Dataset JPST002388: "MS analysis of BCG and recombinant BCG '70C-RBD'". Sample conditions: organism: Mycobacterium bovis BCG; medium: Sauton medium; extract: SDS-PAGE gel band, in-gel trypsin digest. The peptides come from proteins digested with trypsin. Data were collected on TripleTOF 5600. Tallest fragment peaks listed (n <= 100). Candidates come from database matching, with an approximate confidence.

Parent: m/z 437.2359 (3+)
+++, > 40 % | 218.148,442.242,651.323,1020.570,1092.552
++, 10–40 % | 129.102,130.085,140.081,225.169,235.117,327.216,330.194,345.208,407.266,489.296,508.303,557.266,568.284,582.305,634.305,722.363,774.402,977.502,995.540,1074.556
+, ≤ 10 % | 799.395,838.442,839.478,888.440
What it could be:
#1 HRIEDAVRN(deam)AK | 0.98
Elemental formula: C54H92N20O18
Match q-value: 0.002
Stretches of unproven order: H1-I3
Annotation: 1092.552: b9, 651.323: b5, 218.148: y2, 442.242: internal DAVR, 722.363: b6, 130.085: y1-NH3, 977.502: b8, 582.305: b10(2+), 129.102: y1-H2O, 327.216: internal AVR, 489.296: y4, 330.194: y6(2+), 407.266: b3, 634.305: b5-NH3, 1074.556: b9-H2O, 774.402: y7